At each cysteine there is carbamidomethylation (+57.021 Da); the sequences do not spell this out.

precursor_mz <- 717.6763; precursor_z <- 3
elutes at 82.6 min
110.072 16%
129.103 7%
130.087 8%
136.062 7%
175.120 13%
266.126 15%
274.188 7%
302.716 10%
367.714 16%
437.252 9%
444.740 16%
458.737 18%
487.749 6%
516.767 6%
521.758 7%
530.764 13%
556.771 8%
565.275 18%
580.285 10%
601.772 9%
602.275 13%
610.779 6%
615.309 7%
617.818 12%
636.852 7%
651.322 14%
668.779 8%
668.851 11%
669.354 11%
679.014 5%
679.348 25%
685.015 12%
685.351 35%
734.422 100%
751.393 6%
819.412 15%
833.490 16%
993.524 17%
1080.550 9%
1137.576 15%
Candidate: HQAAATAVS[Phospho]PGSCVPSLYVR, probability 99%
Precursor mass error: +4.2 ppm; Bond coverage: 12 of 19; Source protein: Adenomatous polyposis coli protein 2 (APC2, O95996); Position in protein: 702-721; Measured neutral mass: 2150.007 Da; Order taken from the database: H1-Q2, A3-T6, V8-S9, P15-L17
Assignments:
immonium H	110.072
y1	175.120
b2	266.126
y2	274.188
y6^2	367.714
y3	437.252
b10-98^2	458.737
b12-98^2	530.764
b6	580.285
b13-98^2	610.779
y11^2	617.818
b7	651.322
precursor-98^3	685.015
y6	734.422
b9-98	819.412
y7	833.490
y8	993.524
y9	1080.550
y10	1137.576

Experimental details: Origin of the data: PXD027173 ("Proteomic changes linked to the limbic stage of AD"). The sample was prepared from Homo sapiens. Recorded for this sample: material: brain tissue, perirhinal cortex; clinical group: Alzheimer's disease (Braak stage III-IV); extract: Fe(III)-IMAC phosphopeptide enrichment. The proteins had been digested by trypsin. Mass spectrometer: Q Exactive HF. Fragmentation method: HCD.